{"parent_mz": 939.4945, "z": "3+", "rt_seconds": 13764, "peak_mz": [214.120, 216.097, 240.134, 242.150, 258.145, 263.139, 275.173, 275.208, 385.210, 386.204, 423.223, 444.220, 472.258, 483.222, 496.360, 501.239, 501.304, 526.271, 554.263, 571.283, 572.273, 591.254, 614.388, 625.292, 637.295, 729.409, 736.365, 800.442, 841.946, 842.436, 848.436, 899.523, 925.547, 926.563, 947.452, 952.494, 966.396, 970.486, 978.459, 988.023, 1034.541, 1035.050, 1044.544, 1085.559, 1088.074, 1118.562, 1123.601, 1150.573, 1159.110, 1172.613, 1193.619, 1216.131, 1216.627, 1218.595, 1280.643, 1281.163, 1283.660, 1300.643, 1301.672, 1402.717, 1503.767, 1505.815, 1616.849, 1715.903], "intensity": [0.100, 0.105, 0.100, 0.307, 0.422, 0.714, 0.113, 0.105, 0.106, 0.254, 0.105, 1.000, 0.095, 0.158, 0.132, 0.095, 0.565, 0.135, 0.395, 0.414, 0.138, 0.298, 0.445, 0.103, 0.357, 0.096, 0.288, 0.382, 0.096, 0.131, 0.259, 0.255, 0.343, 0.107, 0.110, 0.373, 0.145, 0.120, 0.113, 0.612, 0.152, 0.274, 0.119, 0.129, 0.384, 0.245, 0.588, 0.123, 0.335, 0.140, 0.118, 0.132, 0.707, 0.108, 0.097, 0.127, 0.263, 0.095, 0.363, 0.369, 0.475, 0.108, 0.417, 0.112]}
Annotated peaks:
| m/z | ion |
|---|---|
| 240.134 | b3-H2O |
| 242.150 | y4-H2O^2 |
| 258.145 | b3 |
| 275.208 | y2 |
| 386.204 | b4 |
| 483.222 | b5-NH3 |
| 501.304 | y4 |
| 554.263 | b6-NH3 |
| 571.283 | b6 |
| 614.388 | y5 |
| 625.292 | b7-NH3 |
| 729.409 | y6 |
| 800.442 | y7 |
| 842.436 | b9 |
| 899.523 | y8 |
| 952.494 | y17^2 |
| 970.486 | b11 |
| 988.023 | y18^2 |
| 1044.544 | y19^2 |
| 1088.074 | y20^2 |
| 1123.601 | y21^2 |
| 1159.110 | y22^2 |
| 1172.613 | y10 |
| 1216.131 | y23^2 |
| 1283.660 | y11-H2O |
| 1301.672 | y11 |
| 1402.717 | y12 |
| 1503.767 | y13 |
| 1616.849 | y14 |
| 1715.903 | y15 |
Rank 1: SGLQNAASIAGMVLTTEC[Carbamidomethyl]IVADLPEKK
ID confidence: 99%
Elemental formula: C120H206N32O41S2 | Bonds covered: 21 of 26

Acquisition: Recorded for this sample: organism: Synechococcus; treatment: cyanophage infection. Proteolysis: trypsin. Tandem mass spectra were obtained on Q Exactive by means of HCD fragmentation.